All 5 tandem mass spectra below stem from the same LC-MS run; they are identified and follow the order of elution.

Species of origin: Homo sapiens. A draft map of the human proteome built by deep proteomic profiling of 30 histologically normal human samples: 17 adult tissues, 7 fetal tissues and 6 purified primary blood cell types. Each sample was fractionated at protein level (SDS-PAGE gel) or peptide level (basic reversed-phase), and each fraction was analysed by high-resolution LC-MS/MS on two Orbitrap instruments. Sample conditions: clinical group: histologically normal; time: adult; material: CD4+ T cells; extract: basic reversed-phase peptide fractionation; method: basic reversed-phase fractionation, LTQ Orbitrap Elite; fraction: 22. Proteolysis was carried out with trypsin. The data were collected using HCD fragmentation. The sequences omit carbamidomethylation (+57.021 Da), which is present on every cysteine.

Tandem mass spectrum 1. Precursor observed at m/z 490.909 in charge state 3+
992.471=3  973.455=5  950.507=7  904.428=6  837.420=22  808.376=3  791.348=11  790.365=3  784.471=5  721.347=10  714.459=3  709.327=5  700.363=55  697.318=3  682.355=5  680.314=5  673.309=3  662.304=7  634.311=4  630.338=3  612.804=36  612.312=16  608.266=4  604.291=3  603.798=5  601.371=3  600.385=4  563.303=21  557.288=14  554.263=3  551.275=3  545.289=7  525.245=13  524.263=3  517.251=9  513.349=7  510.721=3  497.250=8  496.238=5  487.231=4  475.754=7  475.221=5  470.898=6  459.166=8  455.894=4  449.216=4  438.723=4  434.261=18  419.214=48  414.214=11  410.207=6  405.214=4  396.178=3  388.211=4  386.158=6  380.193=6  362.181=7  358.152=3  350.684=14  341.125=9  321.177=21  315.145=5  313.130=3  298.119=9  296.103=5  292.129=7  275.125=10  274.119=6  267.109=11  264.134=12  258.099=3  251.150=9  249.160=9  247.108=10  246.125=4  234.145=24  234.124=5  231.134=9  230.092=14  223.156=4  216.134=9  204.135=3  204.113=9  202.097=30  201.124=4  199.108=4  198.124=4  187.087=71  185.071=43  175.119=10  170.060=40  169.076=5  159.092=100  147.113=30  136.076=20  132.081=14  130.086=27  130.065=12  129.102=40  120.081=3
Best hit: [+43.0058]-WQYLHHELSSK
Estimated probability: 0.99
Mods: carbamylation on the N-terminus; Formula: C67H95N19O19; Calculated mass: 1469.7052 Da
What each peak is: 129.102 -> y1-H2O, 130.086 -> y1-NH3, 136.076 -> Y immonium, 147.113 -> y1, 159.092 -> W immonium, 201.124 -> internal LS, 202.097 -> a1, 216.134 -> y2-H2O, 223.156 -> internal LH-CO, 230.092 -> b1, 234.145 -> y2, 251.150 -> internal LH, 264.134 -> internal QY-CO, 267.109 -> internal HE, 275.125 -> internal HH, 292.129 -> internal QY, 321.177 -> y3, 341.125 -> b2-NH3, 350.684 -> y6++, 358.152 -> b2, 362.181 -> internal HEL-H2O, 380.193 -> internal HEL, 388.211 -> internal LHH, 405.214 -> internal QYL, 410.207 -> y7-H2O++, 414.214 -> internal YLH, 419.214 -> y7++, 434.261 -> y4, 475.754 -> y8++, 510.721 -> b7-NH3++, 517.251 -> internal LHHE, 545.289 -> y5-H2O, 551.275 -> internal YLHH, 557.288 -> y9++, 563.303 -> y5, 612.312 -> y10-H2O++, 612.804 -> y10-NH3++, 682.355 -> y6-H2O, 700.363 -> y6, 837.420 -> y7, 950.507 -> y8

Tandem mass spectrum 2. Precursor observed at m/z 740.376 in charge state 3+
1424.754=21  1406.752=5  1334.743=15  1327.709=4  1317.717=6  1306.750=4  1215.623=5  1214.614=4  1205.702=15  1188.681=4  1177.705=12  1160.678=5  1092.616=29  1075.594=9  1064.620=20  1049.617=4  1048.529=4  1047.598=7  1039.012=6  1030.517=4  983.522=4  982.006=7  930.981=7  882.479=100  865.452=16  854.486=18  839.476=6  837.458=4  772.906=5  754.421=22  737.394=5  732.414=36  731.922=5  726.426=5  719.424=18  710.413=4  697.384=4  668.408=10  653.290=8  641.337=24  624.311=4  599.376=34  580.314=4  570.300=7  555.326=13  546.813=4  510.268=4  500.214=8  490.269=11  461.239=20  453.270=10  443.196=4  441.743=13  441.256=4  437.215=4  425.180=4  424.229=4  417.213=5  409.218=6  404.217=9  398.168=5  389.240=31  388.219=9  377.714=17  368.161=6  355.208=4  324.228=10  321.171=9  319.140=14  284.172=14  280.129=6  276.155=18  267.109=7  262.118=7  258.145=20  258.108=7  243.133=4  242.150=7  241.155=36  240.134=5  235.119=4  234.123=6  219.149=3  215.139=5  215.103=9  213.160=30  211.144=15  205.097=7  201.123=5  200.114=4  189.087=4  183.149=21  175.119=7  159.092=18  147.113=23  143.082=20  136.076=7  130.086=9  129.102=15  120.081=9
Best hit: [+43.0058]-VDTGLEHPIGSSEWLLSAHK
Estimated probability: 0.99
Mods: carbamylation on the N-terminus; Formula: C98H151N27O32; Calculated mass: 2218.1018 Da
What each peak is: 129.102 -> y1-H2O, 130.086 -> y1-NH3, 143.082 -> b1, 147.113 -> y1, 159.092 -> W immonium, 258.108 -> b2, 284.172 -> y2, 355.208 -> y3, 398.168 -> b4-H2O, 424.229 -> y4-H2O, 555.326 -> y5, 570.300 -> y10-H2O++, 668.408 -> y6, 772.906 -> y14-NH3++, 837.458 -> y7-NH3, 854.486 -> y7, 930.981 -> y17++, 983.522 -> y8, 1030.517 -> y19-NH3++, 1039.012 -> y19++, 1214.614 -> y11, 1215.623 -> y11 isotope, 1327.709 -> y12, 1406.752 -> y13-H2O, 1424.754 -> y13

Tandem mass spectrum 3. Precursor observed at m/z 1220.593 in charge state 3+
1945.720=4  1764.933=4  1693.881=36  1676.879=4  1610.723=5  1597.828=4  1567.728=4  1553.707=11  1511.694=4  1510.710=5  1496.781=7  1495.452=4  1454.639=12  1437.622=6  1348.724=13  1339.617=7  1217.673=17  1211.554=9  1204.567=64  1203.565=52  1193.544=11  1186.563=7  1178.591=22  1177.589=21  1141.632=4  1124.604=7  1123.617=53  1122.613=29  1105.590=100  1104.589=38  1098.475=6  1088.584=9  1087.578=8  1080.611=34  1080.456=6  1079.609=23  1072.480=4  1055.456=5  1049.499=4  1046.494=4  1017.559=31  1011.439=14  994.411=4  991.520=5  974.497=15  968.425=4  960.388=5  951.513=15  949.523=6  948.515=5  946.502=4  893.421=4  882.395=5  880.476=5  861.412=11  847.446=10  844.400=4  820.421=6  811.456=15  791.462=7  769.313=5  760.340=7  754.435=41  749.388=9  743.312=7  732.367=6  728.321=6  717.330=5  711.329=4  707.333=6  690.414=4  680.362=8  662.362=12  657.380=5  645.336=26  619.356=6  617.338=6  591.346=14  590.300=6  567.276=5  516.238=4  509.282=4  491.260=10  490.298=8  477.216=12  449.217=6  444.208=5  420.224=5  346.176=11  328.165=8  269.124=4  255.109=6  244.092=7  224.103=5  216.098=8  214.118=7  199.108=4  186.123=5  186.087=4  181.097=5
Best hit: [+42.0106]-GISEDSHLESLQDVGQSAAPTFMISPETVTGTGKK
Estimated probability: 0.90
Mods: acetylation on the N-terminus; Formula: C156H251N41O58S; Calculated mass: 3658.7672 Da
What each peak is: 490.298 -> y5, 509.282 -> y10++, 591.346 -> y6, 690.414 -> y7, 791.462 -> y8, 847.446 -> y16++, 1017.559 -> y10, 1104.589 -> y11, 1217.673 -> y12, 1348.724 -> y13, 1693.881 -> y16, 1764.933 -> y17

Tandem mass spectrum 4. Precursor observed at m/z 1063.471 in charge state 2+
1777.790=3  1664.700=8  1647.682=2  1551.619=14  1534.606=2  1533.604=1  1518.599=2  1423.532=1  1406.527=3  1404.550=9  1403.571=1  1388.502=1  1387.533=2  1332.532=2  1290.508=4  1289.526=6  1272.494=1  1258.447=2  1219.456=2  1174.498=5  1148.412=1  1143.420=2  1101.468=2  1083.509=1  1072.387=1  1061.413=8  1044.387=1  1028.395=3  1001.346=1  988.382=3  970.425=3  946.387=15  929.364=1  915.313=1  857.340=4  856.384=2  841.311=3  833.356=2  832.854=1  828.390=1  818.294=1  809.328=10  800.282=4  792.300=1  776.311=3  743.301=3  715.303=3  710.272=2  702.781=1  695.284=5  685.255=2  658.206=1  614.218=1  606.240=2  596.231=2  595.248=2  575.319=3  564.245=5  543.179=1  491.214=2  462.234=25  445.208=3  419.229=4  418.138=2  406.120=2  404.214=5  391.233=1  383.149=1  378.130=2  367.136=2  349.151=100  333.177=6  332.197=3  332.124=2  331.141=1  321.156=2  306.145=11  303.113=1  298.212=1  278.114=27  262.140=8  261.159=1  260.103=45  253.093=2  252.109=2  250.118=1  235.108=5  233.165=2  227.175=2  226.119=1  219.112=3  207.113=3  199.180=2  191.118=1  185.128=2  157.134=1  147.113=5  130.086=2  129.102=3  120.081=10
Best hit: [+43.0058]-SFALLFDDIDHNMCAADK
Estimated probability: 0.99
Mods: carbamylation on the N-terminus; Formula: C91H136N24O31S2; Calculated mass: 2124.9245 Da
What each peak is: 120.081 -> F immonium, 129.102 -> y1-H2O, 130.086 -> y1-NH3, 147.113 -> y1, 157.134 -> internal AL-CO, 185.128 -> internal AL, 191.118 -> internal FA-CO, 199.180 -> internal LL-CO, 219.112 -> internal FA, 227.175 -> internal LL, 233.165 -> internal LF-CO, 250.118 -> a2, 252.109 -> internal HN, 253.093 -> internal DH, 260.103 -> b2-H2O, 261.159 -> internal LF, 262.140 -> y2, 278.114 -> b2, 298.212 -> internal ALL, 303.113 -> internal CAA, 321.156 -> a3, 331.141 -> b3-H2O, 332.197 -> internal FAL, 333.177 -> y3, 349.151 -> b3, 367.136 -> internal DHN, 378.130 -> internal FDD, 383.149 -> internal HNM, 404.214 -> y4, 406.120 -> internal NMC, 418.138 -> internal CAAD, 462.234 -> b4, 491.214 -> internal LFDD, 543.179 -> internal HNMC, 564.245 -> y5, 575.319 -> b5, 695.284 -> y6, 702.781 -> y12++, 776.311 -> y13++, 792.300 -> y7-NH3, 809.328 -> y7, 832.854 -> y14++, 833.356 -> y14++ isotope, 929.364 -> y8-NH3, 946.387 -> y8, 1044.387 -> y9-NH3, 1061.413 -> y9, 1174.498 -> y10, 1272.494 -> y11-NH3, 1289.526 -> y11, 1387.533 -> y12-NH3, 1404.550 -> y12, 1533.604 -> y13-H2O, 1534.606 -> y13-NH3, 1551.619 -> y13, 1647.682 -> y14-NH3, 1664.700 -> y14, 1777.790 -> y15

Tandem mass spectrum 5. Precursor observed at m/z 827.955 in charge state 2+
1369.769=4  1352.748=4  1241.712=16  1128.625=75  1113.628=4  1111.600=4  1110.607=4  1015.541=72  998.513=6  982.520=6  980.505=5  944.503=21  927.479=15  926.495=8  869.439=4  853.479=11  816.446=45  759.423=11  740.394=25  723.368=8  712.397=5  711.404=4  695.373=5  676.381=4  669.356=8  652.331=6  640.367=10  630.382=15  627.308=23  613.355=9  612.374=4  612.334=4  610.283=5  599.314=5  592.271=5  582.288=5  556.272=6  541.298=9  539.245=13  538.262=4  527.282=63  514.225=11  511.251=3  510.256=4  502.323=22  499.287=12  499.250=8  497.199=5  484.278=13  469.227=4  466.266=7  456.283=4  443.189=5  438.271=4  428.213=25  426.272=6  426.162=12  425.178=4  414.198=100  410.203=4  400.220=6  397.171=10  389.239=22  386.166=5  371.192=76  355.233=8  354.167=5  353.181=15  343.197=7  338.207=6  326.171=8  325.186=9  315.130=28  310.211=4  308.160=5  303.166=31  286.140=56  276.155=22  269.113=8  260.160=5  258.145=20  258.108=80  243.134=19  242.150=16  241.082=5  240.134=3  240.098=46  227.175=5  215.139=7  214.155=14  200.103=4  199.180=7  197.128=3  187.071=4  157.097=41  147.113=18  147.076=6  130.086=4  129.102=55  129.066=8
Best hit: [+43.0058]-IEQIIAQGEQLIEK
Estimated probability: 0.99
Mods: carbamylation on the N-terminus; Formula: C72H123N19O25; Calculated mass: 1653.8938 Da
What each peak is: 129.102 -> a1, 130.086 -> y1-NH3, 147.113 -> y1, 157.097 -> b1, 187.071 -> internal GE, 199.180 -> internal II-CO, 200.103 -> internal AQ, 214.155 -> internal QI-CO, 215.139 -> internal IE-CO, 227.175 -> internal II, 240.098 -> internal EQ-H2O, 242.150 -> internal QI, 243.134 -> internal IE, 258.108 -> internal EQ, 258.145 -> a2, 276.155 -> y2, 286.140 -> b2, 315.130 -> internal QGE, 353.181 -> internal EQI-H2O, 355.233 -> internal QII, 371.192 -> internal EQI, 386.166 -> internal AQGE, 389.239 -> y3, 397.171 -> b3-NH3, 414.198 -> b3, 426.272 -> internal QIIA, 428.213 -> internal GEQL, 443.189 -> internal QGEQ, 484.278 -> internal EQII, 499.287 -> a4, 502.323 -> y4, 510.256 -> b4-NH3, 527.282 -> b4, 612.374 -> y5-H2O, 613.355 -> y5-NH3, 630.382 -> y5, 640.367 -> b5, 676.381 -> y12-H2O++, 711.404 -> b6, 759.423 -> y6, 816.446 -> y7, 926.495 -> y8-H2O, 927.479 -> y8-NH3, 944.503 -> y8, 998.513 -> y9-NH3, 1015.541 -> y9, 1110.607 -> y10-H2O, 1111.600 -> y10-NH3, 1128.625 -> y10, 1241.712 -> y11, 1352.748 -> y12-NH3, 1369.769 -> y12